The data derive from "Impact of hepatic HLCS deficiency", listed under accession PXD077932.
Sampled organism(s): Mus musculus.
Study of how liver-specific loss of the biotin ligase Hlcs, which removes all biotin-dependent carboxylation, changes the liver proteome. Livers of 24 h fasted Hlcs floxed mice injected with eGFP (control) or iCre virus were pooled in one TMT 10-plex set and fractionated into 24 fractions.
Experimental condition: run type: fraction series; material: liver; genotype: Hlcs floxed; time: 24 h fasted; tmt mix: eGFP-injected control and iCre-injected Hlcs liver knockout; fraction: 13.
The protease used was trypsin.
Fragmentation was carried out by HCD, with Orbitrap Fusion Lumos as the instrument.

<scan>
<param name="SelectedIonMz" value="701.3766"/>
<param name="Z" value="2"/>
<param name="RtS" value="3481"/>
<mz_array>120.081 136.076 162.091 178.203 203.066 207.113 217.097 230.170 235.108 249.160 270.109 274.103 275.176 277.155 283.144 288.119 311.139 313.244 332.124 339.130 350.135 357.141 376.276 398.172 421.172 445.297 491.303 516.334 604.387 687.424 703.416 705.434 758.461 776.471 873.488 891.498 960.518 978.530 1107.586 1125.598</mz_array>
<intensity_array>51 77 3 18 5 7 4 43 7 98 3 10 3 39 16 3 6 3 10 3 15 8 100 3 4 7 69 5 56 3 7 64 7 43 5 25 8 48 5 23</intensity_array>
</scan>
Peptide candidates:
* LYFSDATLDK(+229.16), 0.99
Modifications: a TMT 6/10/11-plex tag on K10
Formula: C62[13C]4H101N12[15N]O20
Mass error: -0.3 ppm
Intensity explained: 94%
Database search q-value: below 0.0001
Source protein: Prolow-density lipoprotein receptor-related protein 1 (Lrp1, Q91ZX7)
Position in protein: 2392-2401
Taxon: Mus musculus
Precursor neutral mass: 1400.739 Da
Order taken from the database: L1-Y2
Fragment assignments:
- y1, 376.276
- a2, 249.160
- immonium Y, 136.076
- y2, 491.303
- y4, 705.434
- y3, 604.387
- immonium F, 120.081
- y7, 978.530
- tag ion, 230.170
- y5, 776.471
- b2, 277.155
- y6, 891.498
- y8, 1125.598
- int. YF-CO, 283.144
- int. FSD, 350.135
- int. SDA, 274.103
- int. FSD-H2O, 332.124
- y7-H2O, 960.518
- y5-H2O, 758.461
- int. FS-CO, 207.113
- int. FS, 235.108
- int. YF, 311.139
- int. SD, 203.066
- y8-H2O, 1107.586
- y6-H2O, 873.488
- int. FSDA, 421.172
- int. FS-H2O, 217.097
- y4-H2O, 687.424
- int. DAT-H2O, 270.109
- int. DAT, 288.119
- int. YFS, 398.172